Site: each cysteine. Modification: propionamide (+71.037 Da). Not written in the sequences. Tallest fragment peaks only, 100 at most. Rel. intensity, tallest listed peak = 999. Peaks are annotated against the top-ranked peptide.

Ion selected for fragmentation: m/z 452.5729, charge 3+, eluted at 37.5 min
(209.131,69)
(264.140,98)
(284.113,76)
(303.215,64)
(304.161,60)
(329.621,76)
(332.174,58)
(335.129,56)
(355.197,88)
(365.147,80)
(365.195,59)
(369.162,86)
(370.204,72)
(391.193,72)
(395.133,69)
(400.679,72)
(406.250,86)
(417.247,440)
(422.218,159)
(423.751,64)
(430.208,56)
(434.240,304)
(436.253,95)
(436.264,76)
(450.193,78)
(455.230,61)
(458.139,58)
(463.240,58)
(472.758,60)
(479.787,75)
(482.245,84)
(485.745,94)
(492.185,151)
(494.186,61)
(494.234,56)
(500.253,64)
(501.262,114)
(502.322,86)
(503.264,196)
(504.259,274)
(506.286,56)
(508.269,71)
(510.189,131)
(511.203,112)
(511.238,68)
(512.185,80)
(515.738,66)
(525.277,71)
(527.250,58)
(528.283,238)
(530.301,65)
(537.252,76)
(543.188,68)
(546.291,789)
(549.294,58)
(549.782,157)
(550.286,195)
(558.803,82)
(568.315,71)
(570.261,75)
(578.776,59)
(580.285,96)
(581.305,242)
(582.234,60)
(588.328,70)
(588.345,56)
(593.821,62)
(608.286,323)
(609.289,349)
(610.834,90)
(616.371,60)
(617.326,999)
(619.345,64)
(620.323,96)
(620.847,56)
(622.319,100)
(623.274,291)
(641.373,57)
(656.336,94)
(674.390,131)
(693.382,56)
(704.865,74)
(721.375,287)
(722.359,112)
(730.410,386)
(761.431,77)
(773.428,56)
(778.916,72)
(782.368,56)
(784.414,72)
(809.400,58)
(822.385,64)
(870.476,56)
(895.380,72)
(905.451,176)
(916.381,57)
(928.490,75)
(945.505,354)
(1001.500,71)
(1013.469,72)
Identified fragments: y2 = 304.161; b3 = 355.197; int PPC = 369.162; y3 = 417.247; b4-H2O = 434.240; int PPCL = 482.245; y8++ = 501.262; y4-H2O = 528.283; y4 = 546.291; y9++ = 549.782; y9++ iso1 = 550.286; b5-H2O = 608.286; y5 = 617.326; b6-H2O = 721.375; b6-NH3 = 722.359; y6 = 730.410; y8 = 1001.500
Putative IDs: {"EKPPCLAELER": "99%"}
PTMs: only the fixed ones
Elemental formula: C58H98N16O19S
Backbone bonds with an ion: 7 of 10
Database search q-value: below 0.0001
From protein: Testican-2 (SPOCK2, Q92563)
Stretches of unproven order: E1-K2, P4-C5, E10-R11

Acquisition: Sample from Homo sapiens. Conditions of this sample: material: cerebral cortex; clinical group: Alzheimer disease; extract: sarkosyl-insoluble fraction. Digestion enzyme: trypsin. Instrument used: timsTOF Pro.